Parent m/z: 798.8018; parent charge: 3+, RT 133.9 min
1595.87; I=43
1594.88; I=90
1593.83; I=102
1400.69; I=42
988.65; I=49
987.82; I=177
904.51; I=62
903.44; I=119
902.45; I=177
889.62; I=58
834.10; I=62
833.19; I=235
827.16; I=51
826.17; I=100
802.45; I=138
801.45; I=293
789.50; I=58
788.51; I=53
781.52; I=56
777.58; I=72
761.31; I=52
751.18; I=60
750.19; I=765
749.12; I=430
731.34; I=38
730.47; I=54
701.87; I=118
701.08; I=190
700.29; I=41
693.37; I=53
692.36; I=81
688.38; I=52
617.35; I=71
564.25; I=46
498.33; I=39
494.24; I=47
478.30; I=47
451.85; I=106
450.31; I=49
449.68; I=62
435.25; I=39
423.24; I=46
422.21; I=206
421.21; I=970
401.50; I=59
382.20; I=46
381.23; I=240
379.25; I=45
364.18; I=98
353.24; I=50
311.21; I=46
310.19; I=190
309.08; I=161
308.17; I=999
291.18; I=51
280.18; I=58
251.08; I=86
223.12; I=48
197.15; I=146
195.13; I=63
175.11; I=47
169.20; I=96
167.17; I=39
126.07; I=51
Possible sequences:
#1 [Carbamidomethyl]-LHIPVIAPPPSLAEPLKELFR (confidence 50%)
#2 LH[Carbamidomethyl]IPVIAPPPSLAEPLKELFR (confidence 25%)
#3 something unlisted (confidence 25%)
Localization is not certain.
Matched peaks, assuming the first: b2+ (308.17), b3+ (421.21), y13++ (749.12), b7+ (801.45), y15++ (833.19), b3+ 13C (422.21), y7+ (902.45), y18++ (987.82), b7+ 13C (802.45), y7+ 13C (903.44), y7++ (451.85), y14+ (1593.83), y14+ 13C (1594.88), y5+ (692.36), b5+ (617.35), b8++ (449.68), y16++ (889.62), a2+ (280.18), b6+ (730.47), y1+ (175.11), y4+ (564.25), y12++ (700.29), b9++ (498.33), y3+ (435.25)

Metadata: Digestion protease: trypsin. The data were collected using HCD fragmentation. Fragment tolerance: 0.5 m/z.